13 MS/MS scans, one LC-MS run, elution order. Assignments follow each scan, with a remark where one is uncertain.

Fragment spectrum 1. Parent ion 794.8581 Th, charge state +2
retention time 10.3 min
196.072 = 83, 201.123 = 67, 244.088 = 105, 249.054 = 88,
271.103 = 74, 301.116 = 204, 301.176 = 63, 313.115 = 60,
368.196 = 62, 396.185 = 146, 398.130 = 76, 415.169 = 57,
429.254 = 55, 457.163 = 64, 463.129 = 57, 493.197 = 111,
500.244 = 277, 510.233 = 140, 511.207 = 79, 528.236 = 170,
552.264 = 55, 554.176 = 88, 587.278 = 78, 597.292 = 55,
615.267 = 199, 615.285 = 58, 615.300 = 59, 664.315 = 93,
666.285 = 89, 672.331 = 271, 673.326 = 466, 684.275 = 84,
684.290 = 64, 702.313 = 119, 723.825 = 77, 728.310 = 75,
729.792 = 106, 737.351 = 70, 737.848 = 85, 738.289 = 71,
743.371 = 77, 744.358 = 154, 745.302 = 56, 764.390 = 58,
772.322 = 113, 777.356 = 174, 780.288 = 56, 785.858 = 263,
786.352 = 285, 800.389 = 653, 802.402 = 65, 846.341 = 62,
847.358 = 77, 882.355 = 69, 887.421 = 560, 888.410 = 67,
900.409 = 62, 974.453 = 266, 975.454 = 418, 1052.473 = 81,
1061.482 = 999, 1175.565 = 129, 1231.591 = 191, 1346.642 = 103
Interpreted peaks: 201.123 internal-LS | 244.088 b2 | 301.116 b3 | 398.130 b5-17 | 429.254 y4 | 500.244 a6 | 510.233 b6-18 | 511.207 b6-17 | 528.236 b6 | 587.278 a7 | 597.292 y6-18 | 615.267 b7 | 615.300 y6 | 664.315 y16-18^2+ | 672.331 y7 | 673.326 y16^2+ | 684.290 b8-18 | 702.313 b8 | 737.351 y17^2+ | 737.848 y17^2+ 13C | 743.371 y8 | 772.322 b9-17 | 785.858 p-18^2+ | 786.352 p-17^2+ | 800.389 y9 | 887.421 y10 | 974.453 y11 | 1061.482 y12 | 1231.591 y14
Shortlist:
1. N(+0.98)QGGGLSSSGAGEGQGPK [0.80]
2. NQ(+0.98)GGGLSSSGAGEGQGPK [0.20]
Localization is not certain.

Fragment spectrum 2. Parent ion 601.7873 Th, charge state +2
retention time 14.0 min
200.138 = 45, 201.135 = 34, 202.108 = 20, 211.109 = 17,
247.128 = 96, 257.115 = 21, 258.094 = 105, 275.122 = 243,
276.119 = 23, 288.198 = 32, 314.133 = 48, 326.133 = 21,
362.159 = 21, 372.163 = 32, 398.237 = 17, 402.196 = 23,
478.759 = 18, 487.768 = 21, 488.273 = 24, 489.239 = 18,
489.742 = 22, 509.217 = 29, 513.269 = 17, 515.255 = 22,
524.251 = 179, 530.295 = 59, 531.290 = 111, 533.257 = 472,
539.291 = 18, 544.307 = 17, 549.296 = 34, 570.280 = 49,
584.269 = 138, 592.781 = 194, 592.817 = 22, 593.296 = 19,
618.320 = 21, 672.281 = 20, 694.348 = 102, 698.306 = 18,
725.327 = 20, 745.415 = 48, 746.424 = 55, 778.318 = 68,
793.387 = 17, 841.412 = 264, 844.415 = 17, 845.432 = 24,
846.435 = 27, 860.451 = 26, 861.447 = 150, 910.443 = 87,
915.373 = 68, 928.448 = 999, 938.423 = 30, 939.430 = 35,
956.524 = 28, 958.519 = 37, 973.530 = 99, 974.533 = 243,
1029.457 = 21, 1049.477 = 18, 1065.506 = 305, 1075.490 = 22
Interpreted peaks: 247.128 a2 | 257.115 b2-18 | 275.122 b2 | 288.198 y2 | 362.159 b3 | 372.163 internal-HSF | 509.217 b4 | 513.269 y4-18 | 524.251 y8-18^2+ | 531.290 y4 | 533.257 y8^2+ | 592.781 p-18^2+ | 672.281 b5 | 694.348 y5 | 841.412 y6 | 910.443 y7-18 | 915.373 b7 | 928.448 y7 | 1065.506 y8
Shortlist:
1. HHSFYNELR [0.99]
Modified residues: none | Precursor mass error: -2.3 ppm | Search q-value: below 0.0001

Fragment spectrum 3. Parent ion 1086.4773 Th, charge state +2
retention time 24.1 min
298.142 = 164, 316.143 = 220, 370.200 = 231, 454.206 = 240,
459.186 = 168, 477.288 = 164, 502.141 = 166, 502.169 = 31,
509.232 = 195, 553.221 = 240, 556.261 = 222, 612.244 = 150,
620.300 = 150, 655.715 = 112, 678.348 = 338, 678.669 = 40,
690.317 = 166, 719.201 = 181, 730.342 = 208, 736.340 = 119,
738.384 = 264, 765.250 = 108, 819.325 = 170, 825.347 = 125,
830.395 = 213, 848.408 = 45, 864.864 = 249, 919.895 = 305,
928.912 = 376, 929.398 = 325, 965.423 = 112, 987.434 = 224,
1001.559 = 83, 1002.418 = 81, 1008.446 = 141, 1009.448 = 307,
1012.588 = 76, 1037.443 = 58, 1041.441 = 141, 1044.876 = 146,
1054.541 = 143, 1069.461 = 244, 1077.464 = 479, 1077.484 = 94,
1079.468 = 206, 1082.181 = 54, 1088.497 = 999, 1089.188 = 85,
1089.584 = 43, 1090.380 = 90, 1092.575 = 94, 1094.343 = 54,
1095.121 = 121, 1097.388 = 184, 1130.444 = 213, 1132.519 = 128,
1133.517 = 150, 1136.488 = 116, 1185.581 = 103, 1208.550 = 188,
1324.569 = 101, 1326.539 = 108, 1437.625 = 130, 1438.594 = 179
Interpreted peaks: 298.142 b3-18 | 678.348 y6 | 830.395 b8-18 | 848.408 b8 | 864.864 y15^2+ | 919.895 y17-18^2+ | 928.912 y17^2+ | 965.423 y9 | 1008.446 b9 | 1077.484 p-18^2+ | 1136.488 b10 | 1324.569 y12 | 1437.625 y13
Shortlist:
1. LSDAGQYLC(+57.02)QAGDDSNSN(+0.98)KK [0.40]
2. LSDAGQYLC(+57.02)QAGDDSN(+0.98)SNKK [0.35]
Localization is not certain.

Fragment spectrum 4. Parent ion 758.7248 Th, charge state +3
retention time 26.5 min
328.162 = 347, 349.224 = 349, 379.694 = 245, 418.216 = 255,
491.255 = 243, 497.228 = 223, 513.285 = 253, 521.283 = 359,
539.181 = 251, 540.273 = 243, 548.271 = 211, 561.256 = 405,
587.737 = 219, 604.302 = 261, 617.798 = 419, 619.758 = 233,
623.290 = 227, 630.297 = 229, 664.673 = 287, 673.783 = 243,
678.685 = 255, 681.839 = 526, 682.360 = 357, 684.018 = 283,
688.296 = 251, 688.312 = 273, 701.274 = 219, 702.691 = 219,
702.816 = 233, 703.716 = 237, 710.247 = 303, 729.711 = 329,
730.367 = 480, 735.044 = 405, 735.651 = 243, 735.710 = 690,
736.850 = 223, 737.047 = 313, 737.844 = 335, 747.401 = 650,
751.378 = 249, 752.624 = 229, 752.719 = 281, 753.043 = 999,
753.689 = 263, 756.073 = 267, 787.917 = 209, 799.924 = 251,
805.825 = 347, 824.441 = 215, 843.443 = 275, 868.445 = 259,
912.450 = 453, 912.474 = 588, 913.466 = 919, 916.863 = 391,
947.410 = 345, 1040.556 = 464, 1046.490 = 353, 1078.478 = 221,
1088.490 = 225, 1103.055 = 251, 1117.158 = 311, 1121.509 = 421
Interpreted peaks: 379.694 y6^2+ | 418.216 y3 | 497.228 b11^2+ | 540.273 b7 | 561.256 b12^2+ | 617.798 b13^2+ | 630.297 y5 | 681.839 b14^2+ | 702.691 y20^3+ | 730.367 b15^2+ | 752.719 p-18^3+ | 753.043 p-17^3+ | 912.474 y8 | 1040.556 y9 | 1121.509 b12
Shortlist:
1. APGGASVHNAMQLKPGKPN(+0.98)GWR [0.70]

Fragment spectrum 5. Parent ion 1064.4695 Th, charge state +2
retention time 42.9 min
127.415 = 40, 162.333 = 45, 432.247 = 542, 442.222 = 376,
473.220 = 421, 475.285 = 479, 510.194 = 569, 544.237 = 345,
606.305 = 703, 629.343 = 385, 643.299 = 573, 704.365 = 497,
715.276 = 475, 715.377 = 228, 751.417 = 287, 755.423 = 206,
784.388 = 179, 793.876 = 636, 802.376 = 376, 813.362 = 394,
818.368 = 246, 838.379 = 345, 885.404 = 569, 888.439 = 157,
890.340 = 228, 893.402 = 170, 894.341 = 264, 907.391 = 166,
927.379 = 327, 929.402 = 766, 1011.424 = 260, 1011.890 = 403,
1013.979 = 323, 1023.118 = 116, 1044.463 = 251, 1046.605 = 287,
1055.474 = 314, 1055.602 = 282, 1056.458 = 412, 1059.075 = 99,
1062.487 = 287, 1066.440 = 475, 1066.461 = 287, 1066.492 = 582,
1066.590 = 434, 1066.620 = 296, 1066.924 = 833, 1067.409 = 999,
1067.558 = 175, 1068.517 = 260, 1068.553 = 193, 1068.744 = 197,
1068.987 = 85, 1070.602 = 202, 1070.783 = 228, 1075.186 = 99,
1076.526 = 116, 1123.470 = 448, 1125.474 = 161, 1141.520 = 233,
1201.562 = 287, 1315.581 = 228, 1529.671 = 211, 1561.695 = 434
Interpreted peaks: 544.237 y5 | 643.299 y6 | 813.362 b7 | 907.391 y16^2+ | 927.379 b8 | 1055.474 p-18^2+ | 1201.562 y11 | 1315.581 y12 | 1529.671 y14
Shortlist:
1. ANEFHDVNC(+57.02)EVVAVSVDSH [0.35]

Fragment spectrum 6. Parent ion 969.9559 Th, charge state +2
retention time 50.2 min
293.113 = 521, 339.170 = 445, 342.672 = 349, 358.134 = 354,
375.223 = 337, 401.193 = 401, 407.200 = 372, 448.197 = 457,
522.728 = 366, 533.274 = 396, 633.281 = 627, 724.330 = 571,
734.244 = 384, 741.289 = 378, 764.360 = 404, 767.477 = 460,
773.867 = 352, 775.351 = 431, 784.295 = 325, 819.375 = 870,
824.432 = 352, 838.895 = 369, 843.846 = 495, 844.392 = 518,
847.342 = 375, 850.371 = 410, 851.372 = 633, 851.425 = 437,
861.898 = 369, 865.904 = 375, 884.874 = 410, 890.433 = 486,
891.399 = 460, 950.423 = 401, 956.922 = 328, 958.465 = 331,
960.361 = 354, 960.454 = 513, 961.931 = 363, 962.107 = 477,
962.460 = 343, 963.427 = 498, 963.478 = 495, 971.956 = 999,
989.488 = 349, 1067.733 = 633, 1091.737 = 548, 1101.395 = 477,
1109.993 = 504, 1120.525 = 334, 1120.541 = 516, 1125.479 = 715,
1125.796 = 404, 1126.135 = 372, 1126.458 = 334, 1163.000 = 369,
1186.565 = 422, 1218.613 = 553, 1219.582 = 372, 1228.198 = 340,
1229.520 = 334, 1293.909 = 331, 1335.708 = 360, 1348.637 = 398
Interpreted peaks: 633.281 y5 | 819.375 y7 | 890.433 y8 | 950.423 b7 | 989.488 y9 | 1120.525 b9 | 1218.613 y11
Shortlist:
1. LYEEWTQVASVQDQDK [0.75]

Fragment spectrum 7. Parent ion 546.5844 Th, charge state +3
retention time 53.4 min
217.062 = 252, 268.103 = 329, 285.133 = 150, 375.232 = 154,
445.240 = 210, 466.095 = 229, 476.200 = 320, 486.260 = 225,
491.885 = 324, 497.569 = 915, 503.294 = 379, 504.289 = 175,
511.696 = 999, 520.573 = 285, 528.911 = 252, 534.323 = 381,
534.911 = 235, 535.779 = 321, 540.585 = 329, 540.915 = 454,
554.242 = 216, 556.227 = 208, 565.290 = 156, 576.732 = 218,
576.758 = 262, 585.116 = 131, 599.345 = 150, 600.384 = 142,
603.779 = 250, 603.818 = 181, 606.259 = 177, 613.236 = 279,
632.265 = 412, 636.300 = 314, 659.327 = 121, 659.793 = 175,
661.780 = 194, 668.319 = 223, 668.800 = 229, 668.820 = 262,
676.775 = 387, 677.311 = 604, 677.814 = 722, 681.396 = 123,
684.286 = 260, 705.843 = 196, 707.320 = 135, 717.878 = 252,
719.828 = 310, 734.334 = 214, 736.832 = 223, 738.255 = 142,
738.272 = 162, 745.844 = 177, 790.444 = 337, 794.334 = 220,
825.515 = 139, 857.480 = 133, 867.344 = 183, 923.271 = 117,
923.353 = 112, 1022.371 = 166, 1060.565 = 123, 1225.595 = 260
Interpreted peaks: 285.133 b2 | 375.232 y3 | 486.260 y4-17 | 503.294 y4 | 511.696 b8^2+ | 540.585 p-18^3+ | 540.915 p-17^3+ | 599.345 y5-17 | 632.265 b10^2+ | 668.319 y11-18^2+ | 668.800 y11-17^2+ | 668.820 y11-18^2+ 13C | 677.311 y11^2+ | 677.814 y11^2+ 13C | 736.832 y12-18^2+ | 745.844 y12^2+ | 867.344 y7-17 | 1022.371 b8
Shortlist:
1. FHQLDIDDLQSIR with a calcium ion in place of two protons (+37.947 Da) (unlocalised) [0.90]

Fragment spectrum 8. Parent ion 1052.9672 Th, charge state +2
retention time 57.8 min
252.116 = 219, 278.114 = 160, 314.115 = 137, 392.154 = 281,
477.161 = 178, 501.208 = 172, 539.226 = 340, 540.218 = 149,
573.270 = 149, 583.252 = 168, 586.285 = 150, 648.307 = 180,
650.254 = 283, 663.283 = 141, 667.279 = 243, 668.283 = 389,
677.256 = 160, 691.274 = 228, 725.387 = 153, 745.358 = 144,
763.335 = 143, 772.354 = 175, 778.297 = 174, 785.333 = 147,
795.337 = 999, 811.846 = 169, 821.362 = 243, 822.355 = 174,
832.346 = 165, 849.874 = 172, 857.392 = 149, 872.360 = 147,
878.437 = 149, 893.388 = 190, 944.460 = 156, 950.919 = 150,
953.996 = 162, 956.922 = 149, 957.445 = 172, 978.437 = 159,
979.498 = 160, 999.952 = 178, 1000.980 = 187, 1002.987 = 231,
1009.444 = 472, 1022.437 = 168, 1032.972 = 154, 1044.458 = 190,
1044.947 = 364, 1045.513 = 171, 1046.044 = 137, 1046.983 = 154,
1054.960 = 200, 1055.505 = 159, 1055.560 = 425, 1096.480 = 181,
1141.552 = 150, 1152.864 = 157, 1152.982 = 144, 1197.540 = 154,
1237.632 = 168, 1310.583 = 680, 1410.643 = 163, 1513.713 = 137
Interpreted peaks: 278.114 b2 | 392.154 b3 | 539.226 b4 | 650.254 b5-17 | 663.283 y6 | 667.279 b5 | 795.337 b6 | 821.362 y8 | 857.392 y16^2+ | 978.437 b18^2+ | 1009.444 y10 | 1044.458 p-17^2+ | 1096.480 b9 | 1197.540 b10 | 1310.583 y13
Shortlist:
1. NYNFQQPGFTSGTGHFTAM [0.99]
Modified residues: none | Precursor mass error: +4.3 ppm | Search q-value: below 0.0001

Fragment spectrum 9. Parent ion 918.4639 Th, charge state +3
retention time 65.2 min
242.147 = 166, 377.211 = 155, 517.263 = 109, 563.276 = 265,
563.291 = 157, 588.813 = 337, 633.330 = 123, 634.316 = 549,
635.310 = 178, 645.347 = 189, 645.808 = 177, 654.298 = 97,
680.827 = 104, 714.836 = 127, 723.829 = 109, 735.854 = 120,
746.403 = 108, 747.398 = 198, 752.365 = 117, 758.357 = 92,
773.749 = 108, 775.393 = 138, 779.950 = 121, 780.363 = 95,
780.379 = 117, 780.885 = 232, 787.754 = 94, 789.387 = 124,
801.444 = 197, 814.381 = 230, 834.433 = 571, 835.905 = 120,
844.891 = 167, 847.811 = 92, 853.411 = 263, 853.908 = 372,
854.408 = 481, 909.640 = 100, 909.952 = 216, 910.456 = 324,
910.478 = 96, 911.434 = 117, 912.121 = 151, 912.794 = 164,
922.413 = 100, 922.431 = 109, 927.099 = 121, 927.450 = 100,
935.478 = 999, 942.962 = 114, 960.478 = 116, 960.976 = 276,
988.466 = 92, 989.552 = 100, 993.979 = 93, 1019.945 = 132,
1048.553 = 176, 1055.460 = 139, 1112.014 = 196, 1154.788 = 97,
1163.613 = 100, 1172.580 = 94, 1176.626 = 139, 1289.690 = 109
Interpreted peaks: 242.147 internal-LQ | 377.211 y3 | 563.276 y5 | 588.813 y11^2+ | 634.316 y6 | 645.347 y12^2+ | 645.808 b12^2+ | 723.829 b14-18^2+ | 747.398 y7 | 752.365 b7-18 | 780.379 b15-18^2+ | 789.387 b15^2+ | 834.433 y8 | 844.891 b16-17^2+ | 853.411 b16^2+ | 853.908 b16^2+ 13C | 854.408 b16^2+ 13C2 | 909.952 b17^2+ | 910.456 y18-17^2+ | 912.794 p-17^3+ | 935.478 y9 | 960.478 b18^2+ | 1048.553 y10 | 1176.626 y11 | 1289.690 y12
Shortlist:
1. FAAEHTIFASNTSSLQITSIAN(+0.98)ATTR [0.85]
Modified residues: deamidation on N22 | Precursor mass error: +1.1 ppm | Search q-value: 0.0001

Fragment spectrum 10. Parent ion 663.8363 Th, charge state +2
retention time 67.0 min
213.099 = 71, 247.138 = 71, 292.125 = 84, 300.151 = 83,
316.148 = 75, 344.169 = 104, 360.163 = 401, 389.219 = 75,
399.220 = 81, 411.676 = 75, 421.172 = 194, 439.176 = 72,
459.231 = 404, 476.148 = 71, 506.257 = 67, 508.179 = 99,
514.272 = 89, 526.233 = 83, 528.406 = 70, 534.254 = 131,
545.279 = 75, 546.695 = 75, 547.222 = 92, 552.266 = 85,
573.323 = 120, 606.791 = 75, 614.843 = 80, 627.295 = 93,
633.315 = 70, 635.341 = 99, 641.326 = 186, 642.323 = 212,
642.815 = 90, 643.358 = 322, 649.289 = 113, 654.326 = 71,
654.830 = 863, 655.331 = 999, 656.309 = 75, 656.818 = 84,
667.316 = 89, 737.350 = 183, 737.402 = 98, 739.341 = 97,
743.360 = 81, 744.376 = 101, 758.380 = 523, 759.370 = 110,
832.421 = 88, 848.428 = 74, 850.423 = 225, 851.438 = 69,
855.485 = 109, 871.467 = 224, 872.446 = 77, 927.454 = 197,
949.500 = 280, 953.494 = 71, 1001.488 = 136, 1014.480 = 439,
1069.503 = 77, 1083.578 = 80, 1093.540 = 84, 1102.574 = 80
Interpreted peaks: 213.099 y2 | 360.163 y3 | 399.220 internal-DALV | 439.176 b4-17 | 459.231 y4 | 552.266 b5-17 | 627.295 internal-PTELDA | 643.358 y6 | 654.830 p-18^2+ | 655.331 p-17^2+ | 737.350 b7-18 | 758.380 y7 | 850.423 b8-18 | 871.467 y8 | 949.500 b9-18
Shortlist:
1. QPTELDALVFGH [0.99]
Modified residues: none | Precursor mass error: -2.7 ppm | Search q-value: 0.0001

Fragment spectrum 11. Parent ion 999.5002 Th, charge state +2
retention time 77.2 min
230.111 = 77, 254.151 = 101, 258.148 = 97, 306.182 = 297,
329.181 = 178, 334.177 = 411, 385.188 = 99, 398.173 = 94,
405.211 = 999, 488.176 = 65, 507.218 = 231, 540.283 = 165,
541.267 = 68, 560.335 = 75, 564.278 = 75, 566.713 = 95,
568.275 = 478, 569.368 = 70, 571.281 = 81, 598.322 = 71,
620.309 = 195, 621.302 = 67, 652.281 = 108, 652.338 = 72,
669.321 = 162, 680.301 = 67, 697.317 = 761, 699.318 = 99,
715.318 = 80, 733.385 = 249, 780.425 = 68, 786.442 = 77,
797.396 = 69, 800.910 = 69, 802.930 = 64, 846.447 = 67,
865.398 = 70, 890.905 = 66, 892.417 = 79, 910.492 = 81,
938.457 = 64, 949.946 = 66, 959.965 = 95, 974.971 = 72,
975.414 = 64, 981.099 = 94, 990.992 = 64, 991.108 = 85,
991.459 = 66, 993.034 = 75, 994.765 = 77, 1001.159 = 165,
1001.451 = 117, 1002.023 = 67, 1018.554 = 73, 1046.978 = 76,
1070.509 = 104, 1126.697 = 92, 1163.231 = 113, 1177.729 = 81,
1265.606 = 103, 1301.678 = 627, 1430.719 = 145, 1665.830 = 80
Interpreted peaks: 306.182 a2 | 334.177 b2 | 398.173 internal-YAY | 405.211 b3 | 507.218 y4 | 540.283 a4 | 568.275 b4 | 620.309 y5 | 669.321 a5 | 697.317 b5 | 733.385 y6 | 797.396 y14^2+ | 865.398 b7 | 990.992 p-17^2+ | 1018.554 y9 | 1265.606 b11 | 1301.678 y12 | 1430.719 y13
Shortlist:
1. (+57.02)-LYAYEPADTALLLDNMK [0.75]

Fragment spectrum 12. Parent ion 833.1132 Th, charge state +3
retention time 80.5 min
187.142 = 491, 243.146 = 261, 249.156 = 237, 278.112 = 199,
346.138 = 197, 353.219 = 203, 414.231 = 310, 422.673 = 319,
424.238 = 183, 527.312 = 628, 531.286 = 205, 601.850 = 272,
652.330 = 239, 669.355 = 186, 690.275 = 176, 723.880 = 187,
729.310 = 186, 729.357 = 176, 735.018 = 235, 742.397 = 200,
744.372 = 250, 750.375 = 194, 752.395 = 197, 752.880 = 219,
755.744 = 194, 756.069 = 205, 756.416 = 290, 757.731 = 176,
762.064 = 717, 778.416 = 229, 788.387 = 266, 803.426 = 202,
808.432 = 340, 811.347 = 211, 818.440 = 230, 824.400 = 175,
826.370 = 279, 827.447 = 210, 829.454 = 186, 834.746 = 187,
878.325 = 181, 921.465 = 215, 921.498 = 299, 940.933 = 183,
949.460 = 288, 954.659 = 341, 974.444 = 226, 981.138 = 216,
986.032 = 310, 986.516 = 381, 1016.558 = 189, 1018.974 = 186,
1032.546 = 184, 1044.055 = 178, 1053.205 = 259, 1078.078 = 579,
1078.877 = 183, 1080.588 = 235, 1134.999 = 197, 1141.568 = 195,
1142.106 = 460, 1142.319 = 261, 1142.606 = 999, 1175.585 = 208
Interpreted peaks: nothing assigned
Shortlist: unassigned

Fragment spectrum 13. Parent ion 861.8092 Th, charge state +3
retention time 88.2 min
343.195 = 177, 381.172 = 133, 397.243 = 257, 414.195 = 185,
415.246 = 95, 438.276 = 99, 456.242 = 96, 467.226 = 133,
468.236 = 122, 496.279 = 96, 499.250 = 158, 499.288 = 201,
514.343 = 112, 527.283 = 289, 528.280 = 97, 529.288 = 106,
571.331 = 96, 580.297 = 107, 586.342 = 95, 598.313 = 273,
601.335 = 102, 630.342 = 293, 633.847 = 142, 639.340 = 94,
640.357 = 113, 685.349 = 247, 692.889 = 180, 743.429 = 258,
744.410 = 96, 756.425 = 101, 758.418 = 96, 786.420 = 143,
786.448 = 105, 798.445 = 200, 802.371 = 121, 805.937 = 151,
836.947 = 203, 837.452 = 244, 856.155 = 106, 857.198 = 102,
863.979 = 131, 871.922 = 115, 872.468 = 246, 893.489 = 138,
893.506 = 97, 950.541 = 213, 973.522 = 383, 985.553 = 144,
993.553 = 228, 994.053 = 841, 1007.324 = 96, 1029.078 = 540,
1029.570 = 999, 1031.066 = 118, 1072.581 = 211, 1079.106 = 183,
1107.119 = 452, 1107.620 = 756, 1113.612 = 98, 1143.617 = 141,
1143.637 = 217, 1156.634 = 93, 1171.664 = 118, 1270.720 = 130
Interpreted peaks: 499.288 a6 | 527.283 b6 | 528.280 y9-17^2+ | 586.342 y10^2+ | 598.313 b7 | 630.342 y5 | 685.349 b8 | 743.429 y6 | 786.420 y14^2+ | 798.445 b9 | 836.947 y15^2+ | 837.452 y15^2+ 13C | 872.468 y7 | 893.489 y16^2+ | 893.506 b10-18 | 973.522 y8 | 993.553 y18^2+ | 1029.078 y19^2+ | 1072.581 y9 | 1107.119 y21^2+ | 1107.620 y21^2+ 13C | 1113.612 b12 | 1171.664 y10 | 1270.720 y11
Shortlist:
1. LDAAGVASLLTTAEVVVTEIPKEEK [0.99]
Modified residues: none | Precursor mass error: +0.1 ppm | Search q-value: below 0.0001

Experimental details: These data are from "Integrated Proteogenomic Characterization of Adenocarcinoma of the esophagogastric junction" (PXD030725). Organism of origin: Homo sapiens. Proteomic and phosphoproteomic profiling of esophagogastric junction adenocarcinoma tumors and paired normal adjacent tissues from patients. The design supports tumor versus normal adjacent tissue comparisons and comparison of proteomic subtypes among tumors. Recorded for this sample: material: esophagogastric junction tissue. The digest was prepared with trypsin. The instrument was autoflex.